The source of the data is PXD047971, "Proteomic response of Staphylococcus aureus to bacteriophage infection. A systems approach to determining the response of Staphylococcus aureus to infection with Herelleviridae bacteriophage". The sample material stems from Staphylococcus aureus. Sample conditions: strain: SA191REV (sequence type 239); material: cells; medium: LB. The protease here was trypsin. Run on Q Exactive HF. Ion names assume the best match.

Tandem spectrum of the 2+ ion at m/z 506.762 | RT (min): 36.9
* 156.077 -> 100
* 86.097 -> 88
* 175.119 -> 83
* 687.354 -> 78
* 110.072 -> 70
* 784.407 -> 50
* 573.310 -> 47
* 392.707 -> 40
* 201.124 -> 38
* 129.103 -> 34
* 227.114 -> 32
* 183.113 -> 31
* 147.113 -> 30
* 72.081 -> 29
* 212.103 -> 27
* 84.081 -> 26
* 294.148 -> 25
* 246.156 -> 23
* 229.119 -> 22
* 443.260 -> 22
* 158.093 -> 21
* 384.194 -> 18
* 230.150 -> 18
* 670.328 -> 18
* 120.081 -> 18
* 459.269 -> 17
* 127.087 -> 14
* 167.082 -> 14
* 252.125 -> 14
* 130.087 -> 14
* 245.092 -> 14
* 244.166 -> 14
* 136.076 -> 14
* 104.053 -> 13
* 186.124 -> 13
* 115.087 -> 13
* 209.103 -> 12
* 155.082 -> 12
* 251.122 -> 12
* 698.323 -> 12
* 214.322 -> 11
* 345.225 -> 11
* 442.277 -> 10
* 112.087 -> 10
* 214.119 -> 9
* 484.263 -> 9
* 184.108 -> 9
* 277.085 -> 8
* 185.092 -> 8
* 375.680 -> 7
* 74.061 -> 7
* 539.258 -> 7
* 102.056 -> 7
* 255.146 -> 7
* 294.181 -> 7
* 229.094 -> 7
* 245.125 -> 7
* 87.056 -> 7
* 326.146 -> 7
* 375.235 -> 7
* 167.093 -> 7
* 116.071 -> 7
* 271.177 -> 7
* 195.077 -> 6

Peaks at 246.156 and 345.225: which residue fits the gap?
The distance between the peaks is 99.069, which fits the residue mass of valine (V), 99.068.

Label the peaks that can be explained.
{"V immonium": 72.081, "L/I immonium": 86.097, "N immonium": 87.056, "R-NH3 immonium": 112.087, "y1-NH3": 158.093, "y1": 175.119, "internal-PN-CO": 184.108, "internal-NV-CO": 186.124, "a2": 201.124, "internal-PN": 212.103, "internal-NV": 214.119, "internal-NN": 229.094, "b2": 229.119, "y2": 246.156, "internal-PNN": 326.146, "y3": 345.225, "y7-NH3++": 384.194, "y7++": 392.707, "y4": 459.269, "internal-PNNNV": 539.258, "y5": 573.310, "y6-NH3": 670.328, "y6": 687.354, "y7": 784.407}

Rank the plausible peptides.
LDPNNNVAR
Confidence: 0.99

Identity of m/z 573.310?
The peak at m/z 573.310 is assigned to y5, which represents the last 5 residues (NNVAR), charge 1+.

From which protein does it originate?
Uncharacterized protein (ACR79_11150, W8U132), residues 131 to 139; it is shared, with other genes numbering 1.

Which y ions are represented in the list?
y1, y2, y3, y4, y5, y6 and y7.